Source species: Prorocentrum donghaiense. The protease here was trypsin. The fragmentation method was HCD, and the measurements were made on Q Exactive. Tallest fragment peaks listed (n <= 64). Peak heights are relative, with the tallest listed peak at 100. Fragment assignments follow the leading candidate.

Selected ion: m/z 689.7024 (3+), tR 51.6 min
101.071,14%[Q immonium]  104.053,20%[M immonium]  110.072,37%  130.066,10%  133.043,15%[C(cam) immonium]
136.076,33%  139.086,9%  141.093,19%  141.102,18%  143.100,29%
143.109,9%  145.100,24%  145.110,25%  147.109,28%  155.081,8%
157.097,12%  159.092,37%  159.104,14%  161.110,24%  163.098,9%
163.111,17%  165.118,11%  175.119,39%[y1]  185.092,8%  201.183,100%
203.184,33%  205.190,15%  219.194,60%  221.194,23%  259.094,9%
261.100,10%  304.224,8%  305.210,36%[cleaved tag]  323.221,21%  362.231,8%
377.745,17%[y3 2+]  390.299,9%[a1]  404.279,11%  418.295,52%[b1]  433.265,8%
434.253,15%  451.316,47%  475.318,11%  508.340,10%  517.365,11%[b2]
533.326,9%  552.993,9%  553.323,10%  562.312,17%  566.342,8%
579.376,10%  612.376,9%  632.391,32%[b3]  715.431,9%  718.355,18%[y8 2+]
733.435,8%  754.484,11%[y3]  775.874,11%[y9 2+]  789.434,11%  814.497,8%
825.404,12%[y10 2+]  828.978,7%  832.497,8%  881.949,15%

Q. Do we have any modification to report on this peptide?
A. Yes, an iTRAQ 8-plex tag on the N-terminus, carbamidomethylation on C5 and an iTRAQ 8-plex tag on K10.

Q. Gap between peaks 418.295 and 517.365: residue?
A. Observed difference: 99.070. Matching residue: valine (V). Residue mass: 99.068.

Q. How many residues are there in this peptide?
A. Peptide length = 11 residues.

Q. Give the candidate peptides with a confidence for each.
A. (itraq8)-IVDFC(cam)MQDFK(itraq8)R
Confidence: 0.98
Other candidates: n/a

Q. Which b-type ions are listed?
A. b1, b2 and b3.

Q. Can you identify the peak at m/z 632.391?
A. The peak at m/z 632.391 is the ion b3, which here means the first 3 residues (IVD), charge 1+.

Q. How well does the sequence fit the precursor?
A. The theoretical m/z is 689.7040, which gives an error of -2.4 ppm.